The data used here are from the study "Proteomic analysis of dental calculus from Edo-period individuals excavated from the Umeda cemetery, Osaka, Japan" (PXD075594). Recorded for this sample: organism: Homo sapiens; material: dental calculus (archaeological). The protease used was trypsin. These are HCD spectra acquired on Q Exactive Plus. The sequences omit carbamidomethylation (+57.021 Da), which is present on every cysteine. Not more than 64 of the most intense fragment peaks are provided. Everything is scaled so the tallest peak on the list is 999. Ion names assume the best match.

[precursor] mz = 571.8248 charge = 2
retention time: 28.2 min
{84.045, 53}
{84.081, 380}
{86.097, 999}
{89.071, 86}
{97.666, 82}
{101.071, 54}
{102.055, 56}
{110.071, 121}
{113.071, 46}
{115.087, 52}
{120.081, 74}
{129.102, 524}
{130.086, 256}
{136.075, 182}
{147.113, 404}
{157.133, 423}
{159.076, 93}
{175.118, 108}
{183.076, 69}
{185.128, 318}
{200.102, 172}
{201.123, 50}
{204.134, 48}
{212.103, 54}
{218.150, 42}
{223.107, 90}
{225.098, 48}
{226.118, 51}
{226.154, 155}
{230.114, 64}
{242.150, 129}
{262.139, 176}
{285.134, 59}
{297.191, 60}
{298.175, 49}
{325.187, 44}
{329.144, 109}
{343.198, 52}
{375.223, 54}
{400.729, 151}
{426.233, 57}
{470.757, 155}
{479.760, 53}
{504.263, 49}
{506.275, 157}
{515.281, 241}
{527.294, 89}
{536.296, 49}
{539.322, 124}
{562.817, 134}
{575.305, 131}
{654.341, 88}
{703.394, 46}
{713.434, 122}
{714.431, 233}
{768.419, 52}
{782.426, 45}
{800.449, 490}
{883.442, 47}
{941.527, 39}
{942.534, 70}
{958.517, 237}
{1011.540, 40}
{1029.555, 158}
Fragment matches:
- y1, 147.113
- y2, 262.139
- y3, 375.223
- y4, 504.263
- y5, 575.305
- y6, 703.394
- y7, 800.449
- y7^2+, 400.729
- y9, 958.517
- y9^2+, 479.760
- y10, 1029.555
- y10^2+, 515.281
- b2, 185.128
- b3, 242.150
- b4, 343.198
- b8, 768.419
- y1-H2O, 129.102
- y1-NH3, 130.086
- y9-H2O^2+, 470.757
- y10-H2O, 1011.540
- y10-H2O^2+, 506.275
- b4-H2O, 325.187
- a2, 157.133
- p-H2O^2+, 562.817
- int(GT), 159.076
- int(AGT-H2O), 212.103
- int(PK), 226.154
- int(AGT), 230.114
- int(PKA), 297.191
- int(PKAE), 426.233
- int(PKAEID), 654.341
- imm. E-H2O, 84.045
- imm. K-NH3, 84.081
- imm. L/I, 86.097
- imm. E, 102.055
Peptide: IAGTPKAEIDK
Confidence: 99%
Lower-ranked matches: none close
Modified residues: none
Elemental formula: C50H87N13O17
Mass error: +0.7 ppm
Intensity explained: 73%
Backbone bonds with an ion: 10 of 10
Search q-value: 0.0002
Precursor neutral mass: 1141.635 Da
Order not fixed by the main ion series: none